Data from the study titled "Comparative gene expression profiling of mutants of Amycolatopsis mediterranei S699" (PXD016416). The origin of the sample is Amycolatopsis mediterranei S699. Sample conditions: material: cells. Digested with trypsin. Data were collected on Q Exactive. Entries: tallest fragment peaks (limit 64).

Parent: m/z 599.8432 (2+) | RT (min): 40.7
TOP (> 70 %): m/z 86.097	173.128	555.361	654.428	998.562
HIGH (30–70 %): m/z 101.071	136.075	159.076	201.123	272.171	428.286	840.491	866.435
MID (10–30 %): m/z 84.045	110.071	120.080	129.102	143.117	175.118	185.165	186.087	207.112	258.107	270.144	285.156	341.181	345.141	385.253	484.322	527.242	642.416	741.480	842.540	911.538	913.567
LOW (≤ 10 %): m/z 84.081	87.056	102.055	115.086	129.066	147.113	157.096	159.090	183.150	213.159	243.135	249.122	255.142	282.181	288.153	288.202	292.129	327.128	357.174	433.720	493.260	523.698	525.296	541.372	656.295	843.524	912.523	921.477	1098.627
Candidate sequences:
#1 SLSAE[Carbamidomethyl]VAVIPR 0.90
Share of listed intensity explained: 57%; Bond coverage: 9 of 10; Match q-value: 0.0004; Observed mass: 1197.672 Da; Order taken from the database: S1-L2
Fragment ions: 175.118 y1 +R | 272.171 y2 +P | 385.253 y3 +I | 484.322 y4 +V | 555.361 y5 +A | 654.428 y6 +V | 840.491 y7 +E[Carbamidomethyl] | 998.562 y9 +SA | 201.123 b2 +SL | 288.153 b3 +S | 255.142 y2-NH3 | 270.144 b3-H2O | 341.181 b4-H2O | 527.242 b5-H2O | 173.128 a2 | 159.076 int(SA) | 185.165 int(VI-CO) | 213.159 int(VI) | 258.107 int(AE[Carbamidomethyl]) | 327.128 int(SAE[Carbamidomethyl]-H2O) | 345.141 int(SAE[Carbamidomethyl]) | 357.174 int(AE[Carbamidomethyl]V) | 86.097 imm. L/I